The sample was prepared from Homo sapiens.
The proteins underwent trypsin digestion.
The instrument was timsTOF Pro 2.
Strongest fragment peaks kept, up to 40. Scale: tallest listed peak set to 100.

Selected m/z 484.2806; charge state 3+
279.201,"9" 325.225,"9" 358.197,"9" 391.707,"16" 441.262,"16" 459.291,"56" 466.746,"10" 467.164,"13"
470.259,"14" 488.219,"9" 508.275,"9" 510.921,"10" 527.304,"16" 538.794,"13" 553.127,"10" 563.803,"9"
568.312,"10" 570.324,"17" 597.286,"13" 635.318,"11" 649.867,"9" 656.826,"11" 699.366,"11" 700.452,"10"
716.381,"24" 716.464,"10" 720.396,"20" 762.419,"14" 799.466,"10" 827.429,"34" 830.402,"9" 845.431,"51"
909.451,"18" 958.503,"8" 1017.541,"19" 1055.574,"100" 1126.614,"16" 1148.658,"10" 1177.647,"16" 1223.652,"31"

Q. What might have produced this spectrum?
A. VKPAPIEQEPSKK
Estimated confidence: 99%

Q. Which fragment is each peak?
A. 1055.574 is y9 | 459.291 is y4 | 845.431 is y7 | 827.429 is y7-H2O | 1223.652 is y11 | 716.381 is y6 | 570.324 is y5-H2O | 1126.614 is y10 | 597.286 is int PIEQE | 699.366 is y6-NH3 | 325.225 is b3 | 508.275 is int PAPIE | 563.803 is y10 2+ | 958.503 is y8

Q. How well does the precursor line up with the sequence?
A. Compared with the calculated m/z (484.2803), the error amounts to +0.6 ppm.

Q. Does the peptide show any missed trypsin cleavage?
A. 1; cleavage was missed after K12.

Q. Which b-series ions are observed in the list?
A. b3.

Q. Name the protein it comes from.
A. Serine--tRNA ligase, cytoplasmic (SARS1, P49591), residues 471 to 483.